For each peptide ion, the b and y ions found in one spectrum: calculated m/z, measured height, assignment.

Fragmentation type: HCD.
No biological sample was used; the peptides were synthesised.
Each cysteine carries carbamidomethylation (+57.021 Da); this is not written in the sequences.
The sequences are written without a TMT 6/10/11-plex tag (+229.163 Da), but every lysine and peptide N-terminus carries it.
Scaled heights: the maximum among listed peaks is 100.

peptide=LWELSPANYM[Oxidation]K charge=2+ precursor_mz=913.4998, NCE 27
343.254 100 b1
376.276 33 y1
484.757 3 y6^2+
523.311 13 y2
529.334 40 b2
658.376 71 b3
686.374 9 y3
771.460 62 b4
800.417 8 y4
858.492 94 b5
871.455 2 y5
968.507 52 y6
1026.582 6 b7
1055.539 26 y7
1140.625 7 b8
1168.623 16 y8
1297.666 8 y9
1303.688 5 b9
1483.745 11 y10

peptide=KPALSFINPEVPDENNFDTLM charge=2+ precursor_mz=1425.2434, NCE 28
587.428 51 b1
755.518 3 b3
778.466 15 b10^2+
828.000 27 b11^2+
868.602 11 b4
934.040 6 b13^2+
955.634 7 b5
998.561 3 b14^2+
1055.583 4 b15^2+
1102.703 12 b6
1112.604 7 b16^2+
1186.139 6 b17^2+
1195.494 100 y10
1215.786 38 b7
1243.652 11 b18^2+
1329.829 78 b8
1350.718 6 b20^2+
1520.657 14 y13
1555.925 14 b10
1654.993 46 b11

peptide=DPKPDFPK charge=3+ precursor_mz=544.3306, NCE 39
237.168 1 y2^2+
345.197 81 b1
376.276 25 y1
400.258 16 b3^2+
416.742 1 y5^2+
442.250 2 b2
473.328 41 y2
506.297 100 b5^2+
579.832 7 b6^2+
595.371 4 y6^2+
620.397 47 y3
628.358 2 b7^2+
643.897 68 y7^2+
735.424 2 y4
799.508 2 b3
832.477 30 y5
1011.588 3 b5
1158.656 1 b6

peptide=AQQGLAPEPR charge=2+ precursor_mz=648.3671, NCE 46
175.119 47 y1
272.172 100 y2
301.207 28 b1
370.208 2 y7^2+
429.266 24 b2
498.267 13 y4
557.324 17 b3
569.304 7 y5
614.346 54 b4
727.430 32 b5
739.410 6 y7
798.467 19 b6
867.468 3 y8
995.527 3 y9
1024.562 2 b8

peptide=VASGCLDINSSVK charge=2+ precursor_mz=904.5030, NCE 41
329.239 100 b1
376.276 87 y1
400.276 59 b2
475.344 26 y2
487.308 31 b3
544.329 20 b4
562.376 23 y3
649.408 25 y4
704.360 38 b5
763.451 23 y5
817.444 12 b6
876.535 18 y6
932.471 86 b7
991.562 7 y7
1045.555 10 b8
1104.646 3 y8
1159.598 9 b9
1246.630 3 b10
1264.677 2 y9
1321.698 2 y10
1333.662 2 b11
1408.730 2 y11
1479.767 3 y12

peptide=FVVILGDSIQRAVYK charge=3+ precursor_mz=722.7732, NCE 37
376.276 21 y1
377.239 25 b1
433.276 3 y5^2+
476.307 25 b2
497.306 3 y6^2+
539.339 19 y2
575.375 30 b3
597.364 100 y8^2+
638.407 9 y3
683.388 9 y10^2+
688.460 25 b4
709.445 18 y4
729.438 9 b11^2+
739.930 14 y11^2+
764.956 3 b12^2+
796.472 19 y12^2+
801.544 12 b5
814.490 4 b13^2+
846.006 27 y13^2+
858.565 5 b6
895.541 26 y14^2+
896.022 26 b14^2+
973.592 36 b7
1060.624 8 b8
1173.708 3 b9
1193.720 4 y8
1365.769 6 y10
1478.853 4 y11